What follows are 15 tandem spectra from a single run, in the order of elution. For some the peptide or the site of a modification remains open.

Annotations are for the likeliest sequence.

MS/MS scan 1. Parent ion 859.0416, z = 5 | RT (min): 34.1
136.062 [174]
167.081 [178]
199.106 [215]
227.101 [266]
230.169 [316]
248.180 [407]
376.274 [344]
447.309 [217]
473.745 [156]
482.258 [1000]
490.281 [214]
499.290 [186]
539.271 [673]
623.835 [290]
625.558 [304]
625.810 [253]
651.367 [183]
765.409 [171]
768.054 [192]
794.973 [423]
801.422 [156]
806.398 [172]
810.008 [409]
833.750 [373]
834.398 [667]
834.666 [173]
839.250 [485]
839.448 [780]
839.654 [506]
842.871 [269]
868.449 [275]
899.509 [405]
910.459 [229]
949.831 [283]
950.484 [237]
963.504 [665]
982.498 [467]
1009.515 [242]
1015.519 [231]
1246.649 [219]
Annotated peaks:
199.106	internal PT
230.169	intact tag
376.274	y1
447.309	y2
473.745	y7-NH3++
482.258	y7++
490.281	b7-H3PO4++
539.271	b7++
623.835	y10++
651.367	y4
765.409	y5
768.054	b17+++
839.250	precursor-H3PO4^5
839.448	precursor-H3PO4^5 M+1
839.654	precursor-H3PO4^5 M+2
899.509	y7-CH4SO
910.459	b21+++
963.504	y7
982.498	b23+++
1015.519	b24+++
1246.649	y10
Call: [TMT6plex]-RRVS[Phospho]GPDPK[TMT6plex]PGSNC[Carbamidomethyl]SPAQSVLSEVPSVPTNGM[Oxidation]AK[TMT6plex] as its M+1 isotope
ID confidence: 35%
Other contenders: [TMT6plex]-RRVS[Phospho]GPDPK[TMT6plex]PGSN[Deamidated]C[Carbamidomethyl]SPAQSVLSEVPSVPTNGM[Oxidation]AK[TMT6plex], 20%; [TMT6plex]-RRVSGPDPK[TMT6plex]PGSNC[Carbamidomethyl]S[Phospho]PAQSVLSEVPSVPTNGM[Oxidation]AK[TMT6plex] as its M+1 isotope, 20%; [TMT6plex]-RRVS[Phospho]GPDPK[TMT6plex]PGSNC[Carbamidomethyl]SPAQ[Deamidated]SVLSEVPSVPTNGM[Oxidation]AK[TMT6plex], 5%
Observed mass: 4290.172 Da (M+1 peak)

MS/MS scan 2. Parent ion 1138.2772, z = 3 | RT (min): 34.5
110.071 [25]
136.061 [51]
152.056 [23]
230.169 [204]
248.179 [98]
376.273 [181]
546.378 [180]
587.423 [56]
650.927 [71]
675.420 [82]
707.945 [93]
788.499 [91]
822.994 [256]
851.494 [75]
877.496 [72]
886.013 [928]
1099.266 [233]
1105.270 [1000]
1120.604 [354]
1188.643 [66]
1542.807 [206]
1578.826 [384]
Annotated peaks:
230.169	intact tag
376.273	y1
546.378	y3
587.423	b1
650.927	b5++
675.420	y4
707.945	b6++
788.499	y5
822.994	b8++
851.494	b9++
886.013	b10-H3PO4++
1120.604	b14-H3PO4++
1188.643	y9
1542.807	y12
Call: [TMT6plex]-K[TMT6plex]IK[TMT6plex]NENTEGS[Phospho]PQEDGVELEGLK[TMT6plex] as its M+2 isotope
ID confidence: 99%
Other contenders: none
PTMs: a TMT 6/10/11-plex tag on the N-terminus, a TMT 6/10/11-plex tag on K1, a TMT 6/10/11-plex tag on K3, phosphorylation on S10 and a TMT 6/10/11-plex tag on K22 | Elemental formula: C133[13C]16H249N32[15N]4O51P | Monoisotopic mass: 3409.8153 Da | Cleavages seen: 11 of 21 | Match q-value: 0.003 | Source protein: DNA topoisomerase 2-alpha (TOP2A, P11388) | Observed mass: 3411.810 Da (M+2 peak)

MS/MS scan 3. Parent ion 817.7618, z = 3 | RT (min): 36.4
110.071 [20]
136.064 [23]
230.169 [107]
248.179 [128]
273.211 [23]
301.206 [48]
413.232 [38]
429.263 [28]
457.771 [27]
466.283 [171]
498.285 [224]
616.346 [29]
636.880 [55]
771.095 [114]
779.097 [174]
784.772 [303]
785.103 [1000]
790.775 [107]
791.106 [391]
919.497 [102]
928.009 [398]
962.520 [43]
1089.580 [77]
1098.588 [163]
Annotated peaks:
230.169	intact tag
273.211	a1
301.206	b1
429.263	b2
457.771	y5-NH3++
466.283	y5++
498.285	b3-H3PO4
636.880	y8++
784.772	precursor-H3PO4+++
785.103	precursor-H3PO4+++ M+1
919.497	y14-NH3++
928.009	y14++
962.520	y15-H3PO4++
Call: [TMT6plex]-AQS[Phospho]PGAVEEILDRENK[TMT6plex]R as its M+1 isotope
ID confidence: 90%
Other contenders: none
PTMs: a TMT 6/10/11-plex tag on the N-terminus, phosphorylation on S3 and a TMT 6/10/11-plex tag on K16 | Elemental formula: C95[13C]8H175N28[15N]2O36P | Monoisotopic mass: 2449.2732 Da | Cleavages seen: 5 of 16 | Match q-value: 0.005 | Source protein: BET1-like protein (BET1L, Q9NYM9) | Observed mass: 2450.264 Da (M+1 peak)

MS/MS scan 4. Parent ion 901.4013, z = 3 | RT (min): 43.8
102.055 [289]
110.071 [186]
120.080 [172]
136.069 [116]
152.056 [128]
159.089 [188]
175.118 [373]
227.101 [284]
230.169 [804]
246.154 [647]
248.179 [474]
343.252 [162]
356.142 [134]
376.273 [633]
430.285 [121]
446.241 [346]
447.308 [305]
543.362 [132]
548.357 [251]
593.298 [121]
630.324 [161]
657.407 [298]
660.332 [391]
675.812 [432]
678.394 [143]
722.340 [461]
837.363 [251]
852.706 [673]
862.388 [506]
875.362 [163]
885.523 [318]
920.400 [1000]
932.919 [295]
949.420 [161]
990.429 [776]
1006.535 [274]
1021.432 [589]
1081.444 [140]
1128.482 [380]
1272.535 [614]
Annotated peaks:
102.055	immonium E
120.080	immonium F
159.089	immonium W
175.118	y1
230.169	intact tag
246.154	y2
446.241	b2
593.298	y5
660.332	b4
675.812	y11++
722.340	y6
837.363	y7
862.388	b6
920.400	y15++
932.919	b14++
949.420	b7
990.429	b15++
1021.432	y17++
1081.444	y9
1128.482	y19++
Call: [TMT6plex]-TDVDSDSWSEIREDDEAFEAR as its M+1 isotope
ID confidence: 99%
Other contenders: none
PTMs: a TMT 6/10/11-plex tag on the N-terminus | Elemental formula: C110[13C]4H170N29[15N]O46 | Monoisotopic mass: 2700.1990 Da | Cleavages seen: 11 of 20 | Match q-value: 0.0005 | Source protein: Ankyrin-2 (ANK2, Q01484) | Observed mass: 2701.182 Da (M+1 peak)

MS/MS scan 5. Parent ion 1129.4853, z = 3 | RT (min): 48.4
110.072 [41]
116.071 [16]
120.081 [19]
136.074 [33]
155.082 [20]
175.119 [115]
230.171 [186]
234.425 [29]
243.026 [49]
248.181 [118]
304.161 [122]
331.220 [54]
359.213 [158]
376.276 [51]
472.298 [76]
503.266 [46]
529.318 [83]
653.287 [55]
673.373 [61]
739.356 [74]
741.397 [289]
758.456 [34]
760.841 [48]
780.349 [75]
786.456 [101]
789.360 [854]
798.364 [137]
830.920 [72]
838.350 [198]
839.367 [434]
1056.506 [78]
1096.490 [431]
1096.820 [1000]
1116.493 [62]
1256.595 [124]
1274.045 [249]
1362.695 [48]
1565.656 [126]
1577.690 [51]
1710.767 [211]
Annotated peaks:
120.081	immonium F
136.074	immonium Y
155.082	internal GP
175.119	y1
230.171	intact tag
304.161	y2
331.220	a1
359.213	b1
472.298	b2
529.318	b3
653.287	y5
741.397	b5
760.841	y12-H3PO4++
789.360	y13-H3PO4++
838.350	y13++
839.367	y6
1056.506	b8
1096.490	precursor-H3PO4+++
1096.820	precursor-H3PO4+++ M+1
1116.493	y21-H3PO4++
1256.595	b10
1274.045	b23++
1710.767	b16
Call: [TMT6plex]-ELGPDGEEAEGPGAGDGPPRS[Phospho]FDWGYEER as its M+1 isotope
ID confidence: 90%
Other contenders: none
PTMs: a TMT 6/10/11-plex tag on the N-terminus and phosphorylation on S21 | Elemental formula: C140[13C]4H207N37[15N]O55P | Monoisotopic mass: 3384.4411 Da | Cleavages seen: 11 of 28 | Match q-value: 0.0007 | Source protein: Negative elongation factor E (NELFE, P18615) | Observed mass: 3385.434 Da (M+1 peak)

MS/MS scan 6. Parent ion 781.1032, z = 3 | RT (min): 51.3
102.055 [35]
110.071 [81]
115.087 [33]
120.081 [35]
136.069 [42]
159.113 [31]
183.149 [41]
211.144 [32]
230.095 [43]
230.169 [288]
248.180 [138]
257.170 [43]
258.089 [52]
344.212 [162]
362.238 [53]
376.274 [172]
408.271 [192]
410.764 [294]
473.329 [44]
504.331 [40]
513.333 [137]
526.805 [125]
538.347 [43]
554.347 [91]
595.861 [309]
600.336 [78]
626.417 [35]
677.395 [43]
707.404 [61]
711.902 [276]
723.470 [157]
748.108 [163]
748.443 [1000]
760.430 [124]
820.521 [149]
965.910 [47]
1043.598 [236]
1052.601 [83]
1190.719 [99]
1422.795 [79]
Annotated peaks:
110.071	immonium H
120.081	immonium F
183.149	internal PL-CO
211.144	internal PL
230.169	intact tag
257.170	y2++
362.238	y4++
376.274	y1
408.271	b3++
410.764	y5++
513.333	y2
526.805	y7-H3PO4++
538.347	b5++
595.861	b6++
626.417	y3
677.395	b7++
711.902	b8-H3PO4++
723.470	y4
748.108	precursor-H3PO4+++
748.443	precursor-H3PO4+++ M+1
760.430	b9-H3PO4++
820.521	y5
1052.601	y7-H3PO4
1190.719	b6
1422.795	b8-H3PO4
Call: [TMT6plex]-LK[TMT6plex]DLFDYS[Phospho]PPLHK[TMT6plex] as its M+1 isotope
ID confidence: 99%
Other contenders: none
PTMs: a TMT 6/10/11-plex tag on the N-terminus, a TMT 6/10/11-plex tag on K2, phosphorylation on S8 and a TMT 6/10/11-plex tag on K13 | Elemental formula: C99[13C]12H174N20[15N]3O29P | Monoisotopic mass: 2339.2899 Da | Cleavages seen: 9 of 12 | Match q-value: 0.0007 | Source protein: Bcl-2-associated transcription factor 1 (BCLAF1, Q9NYF8) | Observed mass: 2340.288 Da (M+1 peak)

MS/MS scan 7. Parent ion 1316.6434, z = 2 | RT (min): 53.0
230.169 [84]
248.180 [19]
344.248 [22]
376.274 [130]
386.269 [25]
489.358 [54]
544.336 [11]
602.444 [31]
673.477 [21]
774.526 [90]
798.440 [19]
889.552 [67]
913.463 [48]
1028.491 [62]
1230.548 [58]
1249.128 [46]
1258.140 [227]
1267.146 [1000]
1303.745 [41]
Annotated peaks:
230.169	intact tag
376.274	y1
386.269	b1
489.358	y2
544.336	b3
602.444	y3
673.477	y4
774.526	y5
798.440	b6-H3PO4
889.552	y6
913.463	b7-H3PO4
1028.491	b8-H3PO4
1230.548	b10-H3PO4
1267.146	precursor-H3PO4++
1303.745	y9
Call: [TMT6plex]-RGTGQS[Phospho]DDSDIWDDTALIK[TMT6plex] as its M+1 isotope
ID confidence: 90%
Other contenders: none
PTMs: a TMT 6/10/11-plex tag on the N-terminus, phosphorylation on S6 and a TMT 6/10/11-plex tag on K19 | Elemental formula: C103[13C]8H178N27[15N]2O42P | Monoisotopic mass: 2630.2631 Da | Cleavages seen: 9 of 18 | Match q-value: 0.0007 | Source protein: Survival motor neuron protein (SMN1, Q16637) | Observed mass: 2631.272 Da (M+1 peak)

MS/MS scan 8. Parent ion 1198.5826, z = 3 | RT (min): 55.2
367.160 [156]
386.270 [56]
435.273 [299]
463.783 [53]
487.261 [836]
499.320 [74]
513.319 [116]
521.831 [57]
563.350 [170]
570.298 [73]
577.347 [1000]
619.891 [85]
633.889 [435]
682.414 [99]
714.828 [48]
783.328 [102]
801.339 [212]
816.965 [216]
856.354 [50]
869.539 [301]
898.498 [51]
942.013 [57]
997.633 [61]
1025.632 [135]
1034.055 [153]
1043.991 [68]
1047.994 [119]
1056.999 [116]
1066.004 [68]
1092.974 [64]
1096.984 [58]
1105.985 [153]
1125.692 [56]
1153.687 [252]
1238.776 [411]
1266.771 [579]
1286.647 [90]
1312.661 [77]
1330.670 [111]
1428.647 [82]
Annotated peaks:
367.160	internal PPGD
386.270	b1
435.273	b6++
463.783	b7++
487.261	y5
513.319	b8++
570.298	y6-H3PO4
577.347	b9++
633.889	b10++
682.414	b11++
714.828	y14++
816.965	b14++
856.354	y8
869.539	b6
898.498	b15++
942.013	b16++
997.633	a8
1025.632	b8
1034.055	b18-H3PO4++
1125.692	a9
1153.687	b9
1238.776	a10
1266.771	b10
1286.647	b23-H2O++
1330.670	y14-H3PO4
1428.647	y14
Call: [TMT6plex]-RVVLGDGVQLPPGDYSTT[Phospho]PGGTLFSTT[Phospho]PGGTR as its M+1 isotope
ID confidence: 75%
Other contenders: none
Observed mass: 3592.726 Da (M+1 peak)

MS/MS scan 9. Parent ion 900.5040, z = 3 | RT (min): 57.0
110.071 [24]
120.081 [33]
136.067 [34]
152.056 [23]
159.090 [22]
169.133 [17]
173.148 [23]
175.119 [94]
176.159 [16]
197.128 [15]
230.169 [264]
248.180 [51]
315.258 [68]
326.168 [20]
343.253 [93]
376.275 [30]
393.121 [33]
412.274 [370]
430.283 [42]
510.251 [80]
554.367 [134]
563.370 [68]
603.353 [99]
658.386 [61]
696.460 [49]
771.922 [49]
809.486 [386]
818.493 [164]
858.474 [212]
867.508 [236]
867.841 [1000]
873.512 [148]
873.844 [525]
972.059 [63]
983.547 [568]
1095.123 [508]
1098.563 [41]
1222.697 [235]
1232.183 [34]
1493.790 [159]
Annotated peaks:
169.133	internal PV-CO
175.119	y1
197.128	internal PV
230.169	intact tag
315.258	a1
326.168	internal LDP
343.253	b1
412.274	b2-H3PO4
510.251	b2
554.367	b6-H3PO4++
603.353	b6++
658.386	y5
696.460	internal PIQK[TMT6plex]
809.486	b11-H3PO4++
858.474	b11++
867.508	precursor-H3PO4+++
867.841	precursor-H3PO4+++ M+1
972.059	b14-H3PO4++
983.547	y8
1095.123	y17++
1493.790	y13
Call: [TMT6plex]-IS[Phospho]PIQK[TMT6plex]PQGLDPVEILQER as its M+1 isotope
ID confidence: 90%
Other contenders: none
PTMs: a TMT 6/10/11-plex tag on the N-terminus, phosphorylation on S2 and a TMT 6/10/11-plex tag on K6 | Elemental formula: C112[13C]8H203N28[15N]2O37P | Monoisotopic mass: 2697.4872 Da | Cleavages seen: 6 of 18 | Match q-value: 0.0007 | Source protein: SWI/SNF-related matrix-associated actin-dependent regulator of chromatin subfamily A member 2 (SMARCA2, P51531) | Observed mass: 2698.490 Da (M+1 peak)

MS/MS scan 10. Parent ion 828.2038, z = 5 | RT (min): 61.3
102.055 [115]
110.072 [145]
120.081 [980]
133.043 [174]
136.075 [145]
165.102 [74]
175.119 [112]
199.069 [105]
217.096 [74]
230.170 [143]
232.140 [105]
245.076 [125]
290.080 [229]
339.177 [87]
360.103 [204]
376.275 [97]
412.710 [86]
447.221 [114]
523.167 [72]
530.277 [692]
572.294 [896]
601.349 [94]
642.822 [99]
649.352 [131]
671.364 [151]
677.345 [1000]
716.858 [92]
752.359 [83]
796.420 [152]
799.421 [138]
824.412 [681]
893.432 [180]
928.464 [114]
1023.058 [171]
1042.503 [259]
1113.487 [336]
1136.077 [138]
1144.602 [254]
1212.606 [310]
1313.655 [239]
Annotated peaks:
102.055	immonium E
110.072	immonium H
120.081	immonium F
133.043	immonium C(cam)
136.075	immonium Y
175.119	y1
230.170	intact tag
245.076	internal DE
290.080	internal C[Carbamidomethyl]E
360.103	internal DED
523.167	internal DEDY
530.277	b3
572.294	y4
601.349	internal QDK[TMT6plex]
649.352	a4
671.364	y5
677.345	b4
796.420	a5
799.421	y6
824.412	b5
928.464	y7
1023.058	y15++
1042.503	y8
1113.487	b7
1144.602	y17++
1212.606	y10
1313.655	y11
Call: [TMT6plex]-GNEFFC[Carbamidomethyl]EVDEDYIQDK[TMT6plex]FNLTGLNEQVPHYR as its M+2 isotope
ID confidence: 90%
Other contenders: none
PTMs: a TMT 6/10/11-plex tag on the N-terminus, carbamidomethylation on C6 and a TMT 6/10/11-plex tag on K16 | Elemental formula: C179[13C]8H274N44[15N]2O58S | Monoisotopic mass: 4133.9835 Da | Cleavages seen: 14 of 29 | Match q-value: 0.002 | Source protein: Casein kinase II subunit beta (CSNK2B, P67870) | Observed mass: 4135.983 Da (M+2 peak)

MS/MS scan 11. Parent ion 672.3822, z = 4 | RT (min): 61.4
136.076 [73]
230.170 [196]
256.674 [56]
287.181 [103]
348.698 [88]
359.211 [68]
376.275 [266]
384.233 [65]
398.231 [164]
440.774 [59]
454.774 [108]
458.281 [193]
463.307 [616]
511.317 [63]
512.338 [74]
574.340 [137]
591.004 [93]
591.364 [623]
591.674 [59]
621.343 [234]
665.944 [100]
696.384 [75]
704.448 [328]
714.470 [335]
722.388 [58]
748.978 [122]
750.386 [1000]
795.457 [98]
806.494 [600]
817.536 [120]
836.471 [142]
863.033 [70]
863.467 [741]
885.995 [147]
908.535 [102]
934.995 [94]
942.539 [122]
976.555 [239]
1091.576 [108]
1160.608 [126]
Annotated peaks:
136.076	immonium Y
230.170	intact tag
287.181	y3-H2O++
359.211	b1
376.275	y1
458.281	b2
463.307	y2
512.338	internal PGK[TMT6plex]
574.340	y3-NH3
591.364	y3
621.343	b3
665.944	y8++
704.448	y4
714.470	y9++
722.388	a4
748.978	y10-H3PO4++
750.386	b4
806.494	y11-H3PO4++
817.536	y5
836.471	b11-H3PO4++
863.033	y12-H3PO4++
863.467	b5
934.995	b12++
942.539	b13-H3PO4++
976.555	b6
1091.576	b7
1160.608	b8-H3PO4
Call: [TMT6plex]-EVYELLDS[Phospho]PGK[TMT6plex]VLLQSK[TMT6plex] as its M+1 isotope
ID confidence: 99%
Other contenders: none
PTMs: a TMT 6/10/11-plex tag on the N-terminus, phosphorylation on S8, a TMT 6/10/11-plex tag on K11 and a TMT 6/10/11-plex tag on K17 | Elemental formula: C111[13C]12H205N23[15N]3O37P | Monoisotopic mass: 2684.5010 Da | Cleavages seen: 14 of 16 | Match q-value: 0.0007 | Source protein: Bifunctional phosphoribosylaminoimidazole carboxylase/phosphoribosylaminoimidazole succinocarboxamide synthetase (PAICS, P22234) | Observed mass: 2685.500 Da (M+1 peak)

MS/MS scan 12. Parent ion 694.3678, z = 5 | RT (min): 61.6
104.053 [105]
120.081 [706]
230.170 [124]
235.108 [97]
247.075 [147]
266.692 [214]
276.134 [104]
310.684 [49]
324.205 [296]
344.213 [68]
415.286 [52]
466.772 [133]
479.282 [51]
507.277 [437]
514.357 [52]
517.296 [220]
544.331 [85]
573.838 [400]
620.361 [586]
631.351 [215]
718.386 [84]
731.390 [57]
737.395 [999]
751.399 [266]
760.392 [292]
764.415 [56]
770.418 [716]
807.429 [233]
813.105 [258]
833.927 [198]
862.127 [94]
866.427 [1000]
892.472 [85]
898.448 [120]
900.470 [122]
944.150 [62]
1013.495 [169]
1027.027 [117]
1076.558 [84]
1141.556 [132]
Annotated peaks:
104.053	immonium M
120.081	immonium F
230.170	intact tag
266.692	y2++
276.134	internal FQ
324.205	y3++
344.213	b1
415.286	internal GK[TMT6plex]
466.772	y6++
479.282	a2
507.277	b2
514.357	internal VGK[TMT6plex]
517.296	y7++
544.331	internal GK[TMT6plex]E
573.838	y8++
620.361	b3
631.351	y9++
718.386	y14+++
737.395	y15+++
760.392	y11++
770.418	y16+++
813.105	y17+++
833.927	y12++
862.127	y18+++
898.448	y13++
900.470	b11++
Call: [TMT6plex]-NYIM[Oxidation]DFQVGK[TMT6plex]EFEEDLTGIDDRK[TMT6plex] as its M+2 isotope
ID confidence: 99%
Other contenders: none
PTMs: a TMT 6/10/11-plex tag on the N-terminus, oxidation on M4, a TMT 6/10/11-plex tag on K10 and a TMT 6/10/11-plex tag on K23 | Elemental formula: C145[13C]12H244N33[15N]3O49S | Monoisotopic mass: 3464.7742 Da | Cleavages seen: 17 of 22 | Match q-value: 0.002 | Source protein: Retinol-binding protein 1 (RBP1, P09455) | Observed mass: 3466.803 Da (M+2 peak)

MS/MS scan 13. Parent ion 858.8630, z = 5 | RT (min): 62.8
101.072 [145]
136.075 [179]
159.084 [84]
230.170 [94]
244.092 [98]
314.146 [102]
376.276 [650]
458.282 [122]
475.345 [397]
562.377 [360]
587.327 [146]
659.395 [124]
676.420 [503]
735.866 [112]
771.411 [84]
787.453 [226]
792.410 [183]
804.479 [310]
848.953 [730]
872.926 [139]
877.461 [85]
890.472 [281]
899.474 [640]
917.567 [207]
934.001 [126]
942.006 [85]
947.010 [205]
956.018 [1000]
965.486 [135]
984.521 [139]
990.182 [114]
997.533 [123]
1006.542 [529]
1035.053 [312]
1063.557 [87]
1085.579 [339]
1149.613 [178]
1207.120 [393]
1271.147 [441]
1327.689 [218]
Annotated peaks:
101.072	immonium Q
136.075	immonium Y
230.170	intact tag
244.092	internal QD
314.146	internal QNA
376.276	y1
458.282	b2
475.345	y2
562.377	y3
587.327	b3
659.395	y4-NH3
676.420	y4
735.866	b11++
787.453	y5-NH3
792.410	b12++
804.479	y5
848.953	b13++
890.472	b14-H2O++
899.474	b14++
917.567	y6
947.010	b15-H2O++
956.018	b15++
997.533	b16-H2O++
1006.542	b16++
1035.053	b17++
1085.579	b18++
1149.613	b19++
1207.120	b20++
1271.147	b21++
1327.689	b22++
Call: [TMT6plex]-IDEPLEGSEDRIITITGTQDQIQNAQYLLQNSVK[TMT6plex] as its M+2 isotope
ID confidence: 85%
Other contenders: [TMT6plex]-IDEPLEGSEDRIITITGTQDQIQN[Deamidated]AQYLLQNSVK[TMT6plex] as its M+1 isotope, 10%
The extra dalton could be deamidation or an isotope peak.
PTMs: a TMT 6/10/11-plex tag on the N-terminus and a TMT 6/10/11-plex tag on K34 | Elemental formula: C180[13C]8H309N47[15N]2O64 | Monoisotopic mass: 4287.2640 Da | Cleavages seen: 20 of 33 | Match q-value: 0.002 | Source protein: Heterogeneous nuclear ribonucleoprotein K (HNRNPK, P61978) | Observed mass: 4289.279 Da (M+2 peak)

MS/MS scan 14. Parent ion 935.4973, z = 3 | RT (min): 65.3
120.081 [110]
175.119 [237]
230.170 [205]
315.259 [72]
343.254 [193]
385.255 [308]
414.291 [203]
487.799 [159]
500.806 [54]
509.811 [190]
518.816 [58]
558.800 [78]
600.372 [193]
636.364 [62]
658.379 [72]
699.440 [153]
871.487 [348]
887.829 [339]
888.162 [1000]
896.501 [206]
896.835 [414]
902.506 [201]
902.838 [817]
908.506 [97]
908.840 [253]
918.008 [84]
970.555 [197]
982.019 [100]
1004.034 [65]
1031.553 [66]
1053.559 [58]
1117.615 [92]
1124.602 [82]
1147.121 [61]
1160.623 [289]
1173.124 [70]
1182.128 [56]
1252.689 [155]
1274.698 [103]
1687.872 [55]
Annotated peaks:
120.081	immonium F
175.119	y1
230.170	intact tag
315.259	a1
343.254	b1
385.255	y3
414.291	b2
509.811	y9-H3PO4++
558.800	y9++
600.372	b3
658.379	y12-H3PO4++
699.440	b4
871.487	b6
902.506	precursor-H3PO4+++
902.838	precursor-H3PO4+++ M+1
918.008	y17-H3PO4++
970.555	b7
1004.034	y19-H3PO4++
1117.615	b8
1182.128	y22-H3PO4++
Call: [TMT6plex]-LAWVGDVFTATPAEPRPLTS[Phospho]PLR as its M+1 isotope
ID confidence: 90%
Other contenders: [TMT6plex]-LAWVGDVFTATPAEPRPLT[Phospho]SPLR as its M+1 isotope, 5%
Same sequence; the site is what is uncertain.
PTMs: a TMT 6/10/11-plex tag on the N-terminus and phosphorylation on S20 | Elemental formula: C123[13C]4H201N31[15N]O37P | Monoisotopic mass: 2802.4673 Da | Cleavages seen: 10 of 22 | Source protein: Protein PRRC2A (PRRC2A, P48634) | Observed mass: 2803.470 Da (M+1 peak)

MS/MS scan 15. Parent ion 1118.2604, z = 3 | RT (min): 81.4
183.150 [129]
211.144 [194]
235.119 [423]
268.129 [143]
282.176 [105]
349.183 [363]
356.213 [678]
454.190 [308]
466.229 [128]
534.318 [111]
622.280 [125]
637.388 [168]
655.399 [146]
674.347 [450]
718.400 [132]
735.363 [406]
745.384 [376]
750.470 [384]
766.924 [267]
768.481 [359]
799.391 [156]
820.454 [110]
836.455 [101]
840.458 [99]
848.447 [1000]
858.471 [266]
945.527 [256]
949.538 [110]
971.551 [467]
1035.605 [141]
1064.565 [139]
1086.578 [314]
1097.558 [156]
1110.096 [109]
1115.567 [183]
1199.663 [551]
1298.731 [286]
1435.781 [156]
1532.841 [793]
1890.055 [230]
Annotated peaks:
183.150	internal LP-CO
211.144	internal LP
235.119	internal PH
349.183	y3
356.213	b2-H3PO4
454.190	b2
622.280	b4
637.388	b5-H3PO4
674.347	y6
718.400	y13++
735.363	b5
745.384	y7
750.470	b6-H3PO4
766.924	y14++
820.454	a6
840.458	y15++
848.447	b6
858.471	y8
945.527	y17++
971.551	y9
1035.605	b9-H3PO4
1086.578	y10
1110.096	y20++
1115.567	b9-H2O
1199.663	y11
1298.731	y12
1435.781	y13
1532.841	y14
1890.055	y17
Call: [TMT6plex]-GS[Phospho]PALLPSTPTMPLFPHVLDLLAPLDSSR as its M+1 isotope
ID confidence: 99%
Other contenders: none
PTMs: a TMT 6/10/11-plex tag on the N-terminus and phosphorylation on S2 | Elemental formula: C147[13C]4H245N35[15N]O45PS | Monoisotopic mass: 3350.7552 Da | Cleavages seen: 17 of 28 | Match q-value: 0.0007 | Source protein: Zinc finger CCCH domain-containing protein 7B (ZC3H7B, Q9UGR2) | Observed mass: 3351.759 Da (M+1 peak)

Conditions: In terms of species, the sample is from Homo sapiens. Sample details: strain: NCI-H1155; material: cells; health: lung cancer cell line; dose: 1 µM; time: 3 h; extract: IMAC phosphopeptide enrichment; tmt channels: DMSO vehicle, foretinib, cabozantinib (duplicates each). Protease used: trypsin. Acquired on Q Exactive.